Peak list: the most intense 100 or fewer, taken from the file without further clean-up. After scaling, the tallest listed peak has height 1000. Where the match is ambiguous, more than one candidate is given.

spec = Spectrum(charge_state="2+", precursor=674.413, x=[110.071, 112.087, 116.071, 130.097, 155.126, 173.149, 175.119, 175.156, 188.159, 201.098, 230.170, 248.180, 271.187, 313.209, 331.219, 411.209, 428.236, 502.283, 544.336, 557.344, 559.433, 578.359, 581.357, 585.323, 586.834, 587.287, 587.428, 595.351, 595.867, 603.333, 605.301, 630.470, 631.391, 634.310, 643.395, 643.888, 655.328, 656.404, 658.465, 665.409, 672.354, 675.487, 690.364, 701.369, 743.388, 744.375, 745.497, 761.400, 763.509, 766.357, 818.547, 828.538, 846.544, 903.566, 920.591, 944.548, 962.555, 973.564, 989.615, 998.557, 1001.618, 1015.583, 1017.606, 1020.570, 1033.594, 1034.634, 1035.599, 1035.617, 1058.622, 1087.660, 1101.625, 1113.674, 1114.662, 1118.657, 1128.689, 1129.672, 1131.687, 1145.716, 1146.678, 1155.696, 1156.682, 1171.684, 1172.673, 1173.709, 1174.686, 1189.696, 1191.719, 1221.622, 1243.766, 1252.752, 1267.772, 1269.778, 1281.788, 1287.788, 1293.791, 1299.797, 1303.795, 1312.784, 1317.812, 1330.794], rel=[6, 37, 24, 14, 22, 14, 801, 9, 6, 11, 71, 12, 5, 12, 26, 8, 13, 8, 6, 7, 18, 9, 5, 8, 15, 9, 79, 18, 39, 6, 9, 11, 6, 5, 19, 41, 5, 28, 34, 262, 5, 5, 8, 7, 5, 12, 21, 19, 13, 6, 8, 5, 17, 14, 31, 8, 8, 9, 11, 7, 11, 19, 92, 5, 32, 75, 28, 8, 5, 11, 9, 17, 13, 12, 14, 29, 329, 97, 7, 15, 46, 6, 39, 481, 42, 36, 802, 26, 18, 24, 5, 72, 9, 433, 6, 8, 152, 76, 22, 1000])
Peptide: [+229.1629]-K[+229.1629]ASTGNRR (99%)
Calculated mass: 1346.8148 Da | Share of listed intensity explained: 37% | Cleavages seen: 7 of 7 | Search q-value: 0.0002 | Organism: Staphylococcus aureus | Observed mass: 1346.811 Da
Fragment matches:
- y1, 175.119
- y2, 331.219
- y4, 502.283
- y5, 603.333
- y6, 690.364
- y7, 761.400
- b1, 587.428
- b2, 658.465
- b3, 745.497
- b4, 846.544
- b5, 903.566
- b6, 1017.606
- b7, 1173.709
- y2-H2O, 313.209
- y3-NH3, 428.236
- y5-H2O, 585.323
- y6-H2O, 672.354
- y7-H2O, 743.388
- y7-NH3, 744.375
- b4-H2O, 828.538
- b7-H2O, 1155.696
- b7-NH3, 1156.682
- a1, 559.433
- a2, 630.470
- a4, 818.547
- a6, 989.615
- a7, 1145.716
- precursor-H2O^2, 665.409
- imm. R-NH3, 112.087
- cleaved tag, 230.170

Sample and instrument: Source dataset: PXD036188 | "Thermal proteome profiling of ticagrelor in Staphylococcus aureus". Sampled organism(s): Staphylococcus aureus. Recorded for this sample: tmt mix: ticagrelor doses and temperatures (2D thermal proteome profiling). Enzymatic digestion was performed using trypsin. The instrument was Q Exactive.